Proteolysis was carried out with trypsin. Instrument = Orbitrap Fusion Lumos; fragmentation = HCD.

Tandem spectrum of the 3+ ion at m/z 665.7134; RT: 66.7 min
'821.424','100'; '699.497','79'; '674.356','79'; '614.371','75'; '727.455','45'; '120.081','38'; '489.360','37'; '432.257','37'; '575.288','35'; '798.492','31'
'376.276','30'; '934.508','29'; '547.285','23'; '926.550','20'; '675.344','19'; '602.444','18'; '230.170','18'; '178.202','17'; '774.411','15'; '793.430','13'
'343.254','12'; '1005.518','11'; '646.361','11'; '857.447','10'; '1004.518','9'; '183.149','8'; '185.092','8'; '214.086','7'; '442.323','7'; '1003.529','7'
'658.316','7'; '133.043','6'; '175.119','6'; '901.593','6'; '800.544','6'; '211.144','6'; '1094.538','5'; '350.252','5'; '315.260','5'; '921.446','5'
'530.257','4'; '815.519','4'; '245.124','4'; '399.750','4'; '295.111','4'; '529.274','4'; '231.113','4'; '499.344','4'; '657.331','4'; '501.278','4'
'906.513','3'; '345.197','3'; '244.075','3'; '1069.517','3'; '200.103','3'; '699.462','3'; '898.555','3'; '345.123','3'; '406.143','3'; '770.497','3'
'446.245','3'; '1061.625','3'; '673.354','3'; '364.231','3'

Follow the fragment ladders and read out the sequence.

The precursor ion (m/z 665.7134, charge 3+) has a neutral mass of 1994.118 Da.

Reading from the C-terminal end, the y series starts at water plus a proton (19.018):
y1 376.276: +357.258 = K(+229.16)
y2 489.360: +113.084 = L/I
y3 602.444: +113.084 = L/I
y4 699.497: +97.053 = P
y5 800.544: +101.047 = T
y6 901.593: +101.049 = T
y7 1061.625: +160.032 = C(+57.02)
The gap from the last y ion to the whole peptide (MH+) is 933.50, which corresponds to an unresolved gap

b ions, from the N-terminus, starting at a proton (1.007):
b1 345.197: +344.190 = D with the terminal +229.16
b2 446.245: +101.048 = T
b3 575.288: +129.043 = E
b4 674.356: +99.068 = V
b5 821.424: +147.068 = F
b6 934.508: +113.084 = L/I
b7 1094.538: +160.030 = C(+57.02)

So the match is [TMT6plex]-DTEVFIC[Carbamidomethyl]TTPLLK[TMT6plex], and its mass works out to 1994.116 Da. These steps cannot tell L from I.

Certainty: confident, 99%
Matched peaks:
821.424 → b5
699.497 → y4
674.356 → b4
120.081 → imm(F)
489.360 → y2
575.288 → b3
376.276 → y1
934.508 → b6
602.444 → y3
230.170 → intact tag
793.430 → a5
646.361 → a4
183.149 → internal PL-CO
133.043 → imm(C(cam))
901.593 → y6
800.544 → y5
211.144 → internal PL
1094.538 → b7
350.252 → y4++
906.513 → a6
345.197 → b1
446.245 → b2
1061.625 → y7